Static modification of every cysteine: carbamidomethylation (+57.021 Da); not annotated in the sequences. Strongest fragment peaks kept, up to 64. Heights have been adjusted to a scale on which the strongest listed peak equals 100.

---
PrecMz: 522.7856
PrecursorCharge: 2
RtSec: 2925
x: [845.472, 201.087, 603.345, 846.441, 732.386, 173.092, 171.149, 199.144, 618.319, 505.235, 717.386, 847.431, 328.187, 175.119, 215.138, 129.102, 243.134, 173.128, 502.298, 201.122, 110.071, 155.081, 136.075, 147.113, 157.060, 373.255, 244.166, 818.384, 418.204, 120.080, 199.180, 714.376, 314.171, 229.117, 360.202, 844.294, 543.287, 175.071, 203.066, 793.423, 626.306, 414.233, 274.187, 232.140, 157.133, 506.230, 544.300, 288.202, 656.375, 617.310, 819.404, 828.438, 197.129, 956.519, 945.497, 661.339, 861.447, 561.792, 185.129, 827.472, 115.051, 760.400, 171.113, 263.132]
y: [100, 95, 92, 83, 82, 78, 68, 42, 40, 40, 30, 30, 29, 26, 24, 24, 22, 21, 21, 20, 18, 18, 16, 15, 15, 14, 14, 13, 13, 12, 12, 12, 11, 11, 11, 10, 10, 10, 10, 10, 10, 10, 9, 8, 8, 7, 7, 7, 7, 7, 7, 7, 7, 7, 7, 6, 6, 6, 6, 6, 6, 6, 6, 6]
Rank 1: VVEVLSGEGR (0.99)
Modified residues: none
Chemical formula: C44H77N13O16
Error: -4.3 ppm
Precursor neutral mass: 1043.557 Da
Peak annotations: 171.149 a2 | 175.119 y1 | 199.144 b2 | 232.140 y2 | 328.187 b3 | 418.204 y4 | 505.235 y5 | 618.319 y6 | 717.386 y7 | 945.497 y9

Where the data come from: Source organism: Cricetulus griseus. Conditions of this sample: strain: CHO-K1 (monoclonal antibody producing); material: cells; medium: SFM-II; treatment: 37 °C (no shift). Cleavage enzyme: trypsin. Acquired on Orbitrap Eclipse with HCD.